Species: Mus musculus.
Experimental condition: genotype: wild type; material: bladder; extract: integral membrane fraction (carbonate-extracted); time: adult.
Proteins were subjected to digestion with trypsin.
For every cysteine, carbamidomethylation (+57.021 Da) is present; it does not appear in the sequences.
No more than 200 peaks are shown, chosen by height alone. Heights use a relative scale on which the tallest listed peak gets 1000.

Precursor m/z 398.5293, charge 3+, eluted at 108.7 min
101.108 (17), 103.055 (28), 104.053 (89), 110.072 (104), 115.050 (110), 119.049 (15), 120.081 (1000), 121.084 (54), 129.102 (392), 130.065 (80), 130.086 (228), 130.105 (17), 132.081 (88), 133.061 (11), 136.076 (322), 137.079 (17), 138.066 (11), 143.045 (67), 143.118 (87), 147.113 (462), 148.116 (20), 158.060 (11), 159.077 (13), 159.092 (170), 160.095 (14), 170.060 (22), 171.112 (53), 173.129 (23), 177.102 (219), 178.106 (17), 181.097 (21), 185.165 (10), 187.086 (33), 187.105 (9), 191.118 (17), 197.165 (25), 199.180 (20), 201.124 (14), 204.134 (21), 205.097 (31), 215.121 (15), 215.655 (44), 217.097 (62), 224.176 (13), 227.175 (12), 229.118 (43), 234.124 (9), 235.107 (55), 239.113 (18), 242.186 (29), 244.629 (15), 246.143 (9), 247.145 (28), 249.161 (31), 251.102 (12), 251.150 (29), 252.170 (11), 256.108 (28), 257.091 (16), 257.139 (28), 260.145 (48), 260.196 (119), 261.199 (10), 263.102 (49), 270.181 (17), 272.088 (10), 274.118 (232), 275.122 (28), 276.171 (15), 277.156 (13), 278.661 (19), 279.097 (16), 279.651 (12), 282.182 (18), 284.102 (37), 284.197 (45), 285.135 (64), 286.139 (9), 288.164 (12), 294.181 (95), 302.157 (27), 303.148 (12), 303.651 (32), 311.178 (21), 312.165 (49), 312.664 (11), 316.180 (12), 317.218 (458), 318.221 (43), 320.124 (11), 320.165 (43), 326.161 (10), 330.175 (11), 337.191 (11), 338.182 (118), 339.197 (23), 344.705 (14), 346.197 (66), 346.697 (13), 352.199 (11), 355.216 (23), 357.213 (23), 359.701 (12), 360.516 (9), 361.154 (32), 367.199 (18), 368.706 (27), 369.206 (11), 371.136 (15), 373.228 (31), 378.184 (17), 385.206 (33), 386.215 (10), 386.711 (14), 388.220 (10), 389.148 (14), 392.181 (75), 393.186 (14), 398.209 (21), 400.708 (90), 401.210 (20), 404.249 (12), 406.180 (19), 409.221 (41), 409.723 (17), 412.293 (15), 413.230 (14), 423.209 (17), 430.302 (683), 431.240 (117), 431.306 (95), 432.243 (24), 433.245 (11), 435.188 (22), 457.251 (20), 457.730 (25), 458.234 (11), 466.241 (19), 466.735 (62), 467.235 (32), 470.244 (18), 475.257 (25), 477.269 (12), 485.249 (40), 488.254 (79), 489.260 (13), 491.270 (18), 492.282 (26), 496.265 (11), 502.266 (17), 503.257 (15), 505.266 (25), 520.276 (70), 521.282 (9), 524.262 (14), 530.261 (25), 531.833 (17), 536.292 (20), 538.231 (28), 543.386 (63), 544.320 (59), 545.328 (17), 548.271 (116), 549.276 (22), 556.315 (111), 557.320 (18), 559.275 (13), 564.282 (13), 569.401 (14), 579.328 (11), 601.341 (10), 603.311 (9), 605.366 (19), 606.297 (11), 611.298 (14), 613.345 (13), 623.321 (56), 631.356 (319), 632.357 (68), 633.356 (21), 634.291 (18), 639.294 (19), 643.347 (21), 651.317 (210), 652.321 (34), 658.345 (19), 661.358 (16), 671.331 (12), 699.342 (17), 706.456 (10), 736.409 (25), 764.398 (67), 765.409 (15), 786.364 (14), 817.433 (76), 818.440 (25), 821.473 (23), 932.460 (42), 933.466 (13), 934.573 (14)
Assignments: 147.113 [y_1] | 294.181 [y_2] | 431.240 [y_3] | 544.320 [y_4] | 631.356 [y_5] | 316.180 [y_5^2] | 817.433 [y_6] | 409.221 [y_6^2] | 932.460 [y_7] | 466.735 [y_7^2] | 360.516 [y_8^3] | 115.050 [b_2] | 129.102 [y_1-H2O] | 130.086 [y_1-NH3] | 276.171 [y_2-H2O] | 277.156 [y_2-NH3] | 413.230 [y_3-H2O] | 613.345 [y_5-H2O] | 400.708 [y_6-NH3^2] | 457.730 [y_7-H2O^2] | 234.124 [a_3] | 320.124 [int GFD] | 338.182 [int SLH] | 371.136 [int DWS-H2O] | 389.148 [int DWS] | 485.249 [int SLHF] | 524.262 [int WSLH] | 101.108 [imm K] | 110.072 [imm H] | 120.081 [imm F] | 159.092 [imm W] | 121.084 [imm F isotope] | 130.105 [y_1-H2O isotope] | 148.116 [y_1 isotope] | 160.095 [imm W isotope] | 401.210 [y_6-NH3^2 isotope] | 409.723 [y_6^2 isotope] | 432.243 [y_3 isotope] | 433.245 [y_3 2nd isotope] | 458.234 [y_7-H2O^2 isotope] | 467.235 [y_7^2 isotope] | 545.328 [y_4 isotope] | 632.357 [y_5 isotope] | 633.356 [y_5 2nd isotope] | 818.440 [y_6 isotope] | 933.466 [y_7 isotope]
Assignment: GGFDWSLHFK (prob. 99%)
Calculated monoisotopic mass: 1192.5665 Da; Precursor mass error: -0.4 ppm; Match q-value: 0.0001; Protein: Polypeptide N-acetylgalactosaminyltransferase 16 (Galnt16, Q9JJ61)
Probable second peptide in the scan: MKLDYILGLK (3+, m/z 398.57): 260.196 [y_2] | 317.218 [y_3] | 373.228 [b_3] | 430.302 [y_4] | 488.254 [b_4] | 543.386 [y_5] | 651.317 [b_5] | 764.398 [b_6] | 821.473 [y_7]